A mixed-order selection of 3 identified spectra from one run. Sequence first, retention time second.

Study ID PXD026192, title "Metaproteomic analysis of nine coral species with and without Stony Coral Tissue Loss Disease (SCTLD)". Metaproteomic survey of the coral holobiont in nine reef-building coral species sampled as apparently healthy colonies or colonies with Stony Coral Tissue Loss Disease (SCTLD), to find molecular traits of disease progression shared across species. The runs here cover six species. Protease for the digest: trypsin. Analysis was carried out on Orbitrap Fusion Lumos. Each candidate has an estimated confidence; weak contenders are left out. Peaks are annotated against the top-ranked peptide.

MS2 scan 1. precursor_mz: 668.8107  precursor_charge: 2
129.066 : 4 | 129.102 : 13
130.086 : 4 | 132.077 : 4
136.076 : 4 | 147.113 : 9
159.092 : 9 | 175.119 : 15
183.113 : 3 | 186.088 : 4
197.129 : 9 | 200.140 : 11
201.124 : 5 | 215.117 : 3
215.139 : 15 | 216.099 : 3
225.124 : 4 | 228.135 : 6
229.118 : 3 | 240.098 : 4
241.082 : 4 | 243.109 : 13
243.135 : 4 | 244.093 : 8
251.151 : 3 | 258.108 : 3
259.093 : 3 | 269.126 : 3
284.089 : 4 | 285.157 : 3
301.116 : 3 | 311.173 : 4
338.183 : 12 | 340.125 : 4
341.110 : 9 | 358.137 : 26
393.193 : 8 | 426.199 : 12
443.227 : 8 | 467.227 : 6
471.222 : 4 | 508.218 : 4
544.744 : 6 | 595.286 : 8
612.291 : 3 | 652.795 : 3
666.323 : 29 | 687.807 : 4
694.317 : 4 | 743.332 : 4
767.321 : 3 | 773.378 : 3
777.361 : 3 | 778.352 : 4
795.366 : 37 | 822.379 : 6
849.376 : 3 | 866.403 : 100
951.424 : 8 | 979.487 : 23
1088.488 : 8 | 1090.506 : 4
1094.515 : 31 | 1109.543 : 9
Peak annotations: 866.40: y7+; 795.37: y6+; 1094.52: y9+; 666.32: y5+; 358.14: b4+; 979.49: y8+; 175.12: y1+; 243.11: b3+; 338.18: y2+; 341.11: b4-NH3+; 443.23: a5+; 595.29: y4+; 244.09: internal-QN(deam); 467.23: y3+; 201.12: internal-N(deam)I-CO; 471.22: b5+; 240.10: internal-QE-H2O; 186.09: internal-GQ; 136.08: immonium Y; 340.13: b4-H2O+; 229.12: internal-N(deam)I; 301.12: internal-GQN(deam); 777.36: y6-H2O+; 216.10: internal-QN(deam)-CO; 258.11: internal-QE; 215.12: a3+; 849.38: y7-NH3+
First choice: GGQN(deam)IAEAQEYR (very high)
Recorded at 28.2 min

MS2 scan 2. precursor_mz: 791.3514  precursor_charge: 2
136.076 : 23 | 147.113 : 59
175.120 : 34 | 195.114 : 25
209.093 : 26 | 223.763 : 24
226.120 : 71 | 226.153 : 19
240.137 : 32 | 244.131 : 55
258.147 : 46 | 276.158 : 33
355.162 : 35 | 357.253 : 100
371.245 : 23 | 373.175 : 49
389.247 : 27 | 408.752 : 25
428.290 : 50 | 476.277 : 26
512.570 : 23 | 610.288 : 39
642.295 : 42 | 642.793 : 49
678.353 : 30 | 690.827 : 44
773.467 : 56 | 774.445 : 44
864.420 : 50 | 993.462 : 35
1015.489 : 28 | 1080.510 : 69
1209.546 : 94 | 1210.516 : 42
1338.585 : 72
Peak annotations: 1209.55: y11+; 1338.59: y12+; 226.12: b2-H2O+; 147.11: y1+; 244.13: b2+; 864.42: y8+; 373.18: b3+; 258.15: y2-H2O+; 355.16: b3-H2O+; 993.46: y9+; 276.16: y2+; 678.35: y6+; 389.25: y3+; 476.28: y4+
First choice: DKEDTEAN(deam)MASLEK (very high)
Recorded at 29.1 min

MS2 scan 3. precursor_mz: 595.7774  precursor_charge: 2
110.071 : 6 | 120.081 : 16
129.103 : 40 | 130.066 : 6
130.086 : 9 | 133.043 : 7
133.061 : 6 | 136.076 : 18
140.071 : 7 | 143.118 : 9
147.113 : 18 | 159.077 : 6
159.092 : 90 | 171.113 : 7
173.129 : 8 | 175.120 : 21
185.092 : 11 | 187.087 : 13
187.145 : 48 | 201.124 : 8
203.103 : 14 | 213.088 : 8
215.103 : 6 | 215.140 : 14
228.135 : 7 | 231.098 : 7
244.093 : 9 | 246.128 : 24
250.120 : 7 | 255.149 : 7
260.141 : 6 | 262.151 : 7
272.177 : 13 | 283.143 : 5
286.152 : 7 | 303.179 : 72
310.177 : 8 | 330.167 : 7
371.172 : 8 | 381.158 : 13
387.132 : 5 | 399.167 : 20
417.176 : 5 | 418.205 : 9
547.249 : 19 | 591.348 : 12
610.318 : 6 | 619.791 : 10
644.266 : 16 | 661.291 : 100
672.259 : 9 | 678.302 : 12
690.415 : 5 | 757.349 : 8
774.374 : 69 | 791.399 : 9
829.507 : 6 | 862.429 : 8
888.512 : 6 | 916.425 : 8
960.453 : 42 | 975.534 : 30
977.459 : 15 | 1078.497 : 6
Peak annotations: 661.29: y5+; 159.09: immonium W; 303.18: y2+; 774.37: y6+; 960.45: y7+; 175.12: y1+; 399.17: b3-H2O+; 547.25: y4+; 644.27: y5-NH3+; 203.10: a2+; 244.09: internal-NE; 418.21: y3+; 757.35: y6-NH3+; 213.09: b2-H2O+; 231.10: b2+; 286.15: y2-NH3+; 228.14: internal-LN; 417.18: b3+
First choice: ETWLNEN(deam)QR (very high)
Recorded at 32.4 min